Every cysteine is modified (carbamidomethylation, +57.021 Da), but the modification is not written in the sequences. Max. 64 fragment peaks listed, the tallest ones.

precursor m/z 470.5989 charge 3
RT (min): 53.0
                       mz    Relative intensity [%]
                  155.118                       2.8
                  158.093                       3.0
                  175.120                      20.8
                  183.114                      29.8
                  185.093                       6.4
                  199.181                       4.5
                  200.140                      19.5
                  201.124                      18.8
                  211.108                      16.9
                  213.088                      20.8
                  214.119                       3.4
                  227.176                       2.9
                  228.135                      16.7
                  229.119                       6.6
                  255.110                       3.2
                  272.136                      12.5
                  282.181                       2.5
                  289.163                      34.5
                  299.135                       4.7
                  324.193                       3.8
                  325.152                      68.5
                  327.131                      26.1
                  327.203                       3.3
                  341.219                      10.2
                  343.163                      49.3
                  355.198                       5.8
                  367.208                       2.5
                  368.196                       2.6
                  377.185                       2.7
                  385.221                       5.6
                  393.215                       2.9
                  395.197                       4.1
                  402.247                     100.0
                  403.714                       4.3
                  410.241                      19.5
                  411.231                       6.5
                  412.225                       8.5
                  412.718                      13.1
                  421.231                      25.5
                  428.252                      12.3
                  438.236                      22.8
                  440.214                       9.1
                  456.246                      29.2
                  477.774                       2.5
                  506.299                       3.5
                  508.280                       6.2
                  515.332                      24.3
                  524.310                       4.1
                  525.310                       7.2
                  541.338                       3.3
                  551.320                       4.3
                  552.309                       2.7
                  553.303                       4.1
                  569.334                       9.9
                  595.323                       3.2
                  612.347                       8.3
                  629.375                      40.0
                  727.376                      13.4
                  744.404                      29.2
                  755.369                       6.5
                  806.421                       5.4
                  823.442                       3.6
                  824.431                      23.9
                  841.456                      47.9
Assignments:
158.093 y(1)-NH3+
175.120 y(1)+
185.093 int PD-CO
199.181 int LL-CO
200.140 int NL-CO
201.124 a(2)+
211.108 b(2)-H2O+
213.088 int PD
214.119 int VN
227.176 int LL
228.135 int NL
229.119 b(2)+
272.136 y(2)-NH3+
289.163 y(2)+
325.152 b(3)-H2O+
327.131 int PDN
327.203 int VNL
341.219 int NLL
343.163 b(3)+
385.221 y(3)-NH3+
402.247 y(3)+
412.225 y(7)-H2O++
412.718 y(7)-NH3++
421.231 y(7)++
428.252 a(4)+
438.236 b(4)-H2O+
440.214 int LPDN
456.246 b(4)+
477.774 y(8)++
515.332 y(4)+
525.310 y(9)-H2O++
541.338 a(5)+
551.320 b(5)-H2O+
552.309 b(5)-NH3+
553.303 int PDNLL
569.334 b(5)+
612.347 y(5)-NH3+
629.375 y(5)+
727.376 y(6)-NH3+
744.404 y(6)+
823.442 y(7)-H2O+
824.431 y(7)-NH3+
841.456 y(7)+
Sequences that fit:
#1 EVNLLPDNLLNR [0.99]
Modifications: none; Elemental formula: C61H104N18O20; Theoretical neutral mass: 1408.7674 Da; Error: +5.3 ppm; Protein: [Pyruvate dehydrogenase (acetyl-transferring)] kinase isozyme 3, mitochondrial (PDK3, Q15120); Protein positions: 63-74; Neutral mass: 1408.775 Da

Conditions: The sample material stems from Homo sapiens. Digestion of the proteins employed trypsin. Fragment ions were generated by HCD.